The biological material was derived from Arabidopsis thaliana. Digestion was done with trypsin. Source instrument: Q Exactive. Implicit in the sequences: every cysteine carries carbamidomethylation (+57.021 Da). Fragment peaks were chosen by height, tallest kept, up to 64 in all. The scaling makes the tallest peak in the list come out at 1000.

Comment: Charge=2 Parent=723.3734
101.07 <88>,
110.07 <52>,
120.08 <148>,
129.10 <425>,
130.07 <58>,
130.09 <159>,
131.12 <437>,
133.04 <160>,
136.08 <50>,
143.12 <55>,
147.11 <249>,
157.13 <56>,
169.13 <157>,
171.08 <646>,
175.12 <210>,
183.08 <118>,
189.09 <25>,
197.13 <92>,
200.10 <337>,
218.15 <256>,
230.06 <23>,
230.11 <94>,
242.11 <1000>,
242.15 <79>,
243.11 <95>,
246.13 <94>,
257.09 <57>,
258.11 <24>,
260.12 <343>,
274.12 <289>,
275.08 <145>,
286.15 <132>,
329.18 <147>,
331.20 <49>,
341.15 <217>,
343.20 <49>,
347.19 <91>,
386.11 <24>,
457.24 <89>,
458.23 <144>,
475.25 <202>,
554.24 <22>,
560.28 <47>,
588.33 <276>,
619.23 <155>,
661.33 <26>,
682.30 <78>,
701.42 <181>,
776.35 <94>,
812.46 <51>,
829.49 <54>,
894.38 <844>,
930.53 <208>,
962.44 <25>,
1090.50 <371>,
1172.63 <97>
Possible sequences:
1. ICNQTQLLQEAK (99%)
Modified residues: only the fixed ones | Error: -1.5 ppm | Matched intensity: 34% | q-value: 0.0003 | Observed mass: 1444.732 Da
Labelled peaks: y1 (147.11) | y2 (218.15) | y3 (347.19) | y4 (475.25) | y5 (588.33) | y6 (701.42) | y7 (829.49) | y8 (930.53) | y10 (1172.63) | b2 (274.12) | y1-H2O (129.10) | y1-NH3 (130.09) | y3-H2O (329.18) | y4-H2O (457.24) | y4-NH3 (458.23) | y7-NH3 (812.46) | a2 (246.13) | int(TQL) (343.20) | immonium Q (101.07) | immonium C(cam) (133.04)